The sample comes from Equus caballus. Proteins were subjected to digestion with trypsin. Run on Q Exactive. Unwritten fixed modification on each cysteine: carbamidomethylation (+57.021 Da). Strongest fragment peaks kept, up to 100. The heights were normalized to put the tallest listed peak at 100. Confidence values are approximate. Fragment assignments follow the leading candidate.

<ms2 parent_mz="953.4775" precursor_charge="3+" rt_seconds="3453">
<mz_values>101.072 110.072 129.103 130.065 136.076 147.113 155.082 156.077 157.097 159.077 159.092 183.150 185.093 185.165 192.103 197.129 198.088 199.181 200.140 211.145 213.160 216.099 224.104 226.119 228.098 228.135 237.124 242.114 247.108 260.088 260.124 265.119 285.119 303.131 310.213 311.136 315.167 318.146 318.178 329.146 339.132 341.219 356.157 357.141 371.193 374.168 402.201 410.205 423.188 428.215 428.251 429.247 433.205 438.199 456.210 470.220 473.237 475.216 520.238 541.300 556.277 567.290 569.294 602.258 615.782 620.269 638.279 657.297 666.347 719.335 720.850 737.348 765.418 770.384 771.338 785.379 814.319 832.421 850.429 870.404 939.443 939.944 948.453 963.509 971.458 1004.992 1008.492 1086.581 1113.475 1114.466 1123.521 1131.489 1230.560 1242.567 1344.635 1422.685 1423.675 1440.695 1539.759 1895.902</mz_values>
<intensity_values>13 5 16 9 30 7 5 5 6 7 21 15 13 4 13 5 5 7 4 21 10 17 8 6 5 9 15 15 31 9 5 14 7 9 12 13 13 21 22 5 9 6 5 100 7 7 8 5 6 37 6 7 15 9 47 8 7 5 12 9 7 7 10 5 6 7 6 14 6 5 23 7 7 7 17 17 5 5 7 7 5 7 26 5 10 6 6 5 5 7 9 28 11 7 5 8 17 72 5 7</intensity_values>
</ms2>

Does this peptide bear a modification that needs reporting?
Yes. Modification(s): deamidation on N24.

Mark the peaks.
y1 +K = 147.113, y3 +GN = 318.178, y4 +N(+0.98) = 433.205, y5 +S = 520.238, y6 +H = 657.297, y7 +N = 771.338, y8 +V = 870.404, y9 +T = 971.458, y10 +C = 1131.489, y11 +V = 1230.560, y11++ = 615.782, y13 +PL = 1440.695, y13++ = 720.850, y14 +V = 1539.759, y14++ = 770.384, y18 = 1895.902, y18++ = 948.453, y19++ +L = 1004.992, b2 +YT = 265.119, b4 +AS = 423.188, b6 +SQ = 638.279, b7 +V = 737.348, b8 +L = 850.429, b9 +L = 963.509, y1-H2O = 129.103, y10-H2O = 1113.475, y10-NH3 = 1114.466, y13-H2O = 1422.685, y13-NH3 = 1423.675, y18-H2O++ = 939.443, y18-NH3++ = 939.944, b2-H2O = 247.108, b3-H2O = 318.146, b6-H2O = 620.269, b7-H2O = 719.335, b8-H2O = 832.421, a2 = 237.124, int(PS-CO) = 157.097, int(AS) = 159.077, int(LP-CO) = 183.150, int(PS) = 185.093, int(VL-CO) = 185.165, int(VP) = 197.129, int(SQ-H2O) = 198.088, int(QV-CO) = 200.140, int(LP) = 211.145, int(VL) = 213.160, int(SQ) = 216.099, int(PSG-H2O) = 224.104, int(QV) = 228.135, int(PSG) = 242.114, int(SGD) = 260.088, int(TAS) = 260.124, int(SSQ-H2O) = 285.119, int(SSQ) = 303.131, int(VPL) = 310.213, int(SQV) = 315.167, int(QVL) = 341.219, int(PSGD) = 357.141, int(ASSQ) = 374.168, int(SSQV) = 402.201, int(SQVL) = 428.251, int(PSGDV) = 456.210, immonium Q = 101.072, immonium H = 110.072, immonium Y = 136.076

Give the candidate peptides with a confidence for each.
1. YTASSQVLLPSGDVPLVCTVNHSN(+0.98)GNK (confident)

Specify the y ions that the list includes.
y1, y3, y4, y5, y6, y7, y8, y9, y10, y11, y13, y14, y18 and y19.